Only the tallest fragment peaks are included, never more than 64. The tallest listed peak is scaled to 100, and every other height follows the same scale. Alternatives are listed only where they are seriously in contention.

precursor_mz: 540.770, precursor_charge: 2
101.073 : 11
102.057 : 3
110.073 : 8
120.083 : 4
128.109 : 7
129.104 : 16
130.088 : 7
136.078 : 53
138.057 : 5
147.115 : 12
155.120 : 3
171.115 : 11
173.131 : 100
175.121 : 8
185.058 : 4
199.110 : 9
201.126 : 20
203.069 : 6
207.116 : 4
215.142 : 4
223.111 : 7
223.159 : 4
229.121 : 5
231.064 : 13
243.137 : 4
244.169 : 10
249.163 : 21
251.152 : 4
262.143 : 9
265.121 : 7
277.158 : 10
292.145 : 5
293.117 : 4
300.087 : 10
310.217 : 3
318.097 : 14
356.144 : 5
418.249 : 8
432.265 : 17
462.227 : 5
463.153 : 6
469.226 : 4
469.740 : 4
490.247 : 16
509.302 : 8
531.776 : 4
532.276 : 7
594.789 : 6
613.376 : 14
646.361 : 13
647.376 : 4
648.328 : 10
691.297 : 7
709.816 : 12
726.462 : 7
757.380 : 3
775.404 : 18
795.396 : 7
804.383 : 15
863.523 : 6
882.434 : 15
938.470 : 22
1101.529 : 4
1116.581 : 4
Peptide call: TPSFSVAEDK
Chance of being right: 99%
Close rivals: none in contention
PTMs: none
Elemental formula: C47H73N11O18
Calculated mass: 1079.5135 Da
Cleavages seen: 7 of 9
From protein: DNA primase (dnaG, A0AAW9JQV8)
Species: Carnobacterium maltaromaticum
Residues whose order the peaks leave open: S5-V6, A7-E8
Matched peaks:
- y9++, 490.25
- y1-H2O, 129.10
- y8, 882.43
- y1, 147.12
- a2, 171.12
- y6, 648.33
- b2, 199.11
- y2, 262.14
- y1-NH3, 130.09
- y7, 795.40
- y4, 462.23
- immonium F, 120.08
- immonium E, 102.06

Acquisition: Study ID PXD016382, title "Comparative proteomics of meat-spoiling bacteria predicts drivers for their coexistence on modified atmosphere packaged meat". Experimental condition: material: bacterial cells; medium: meat simulation medium; time: exponential growth phase. The protease here was trypsin. How were the spectra acquired? On Q Exactive HF-X, using HCD.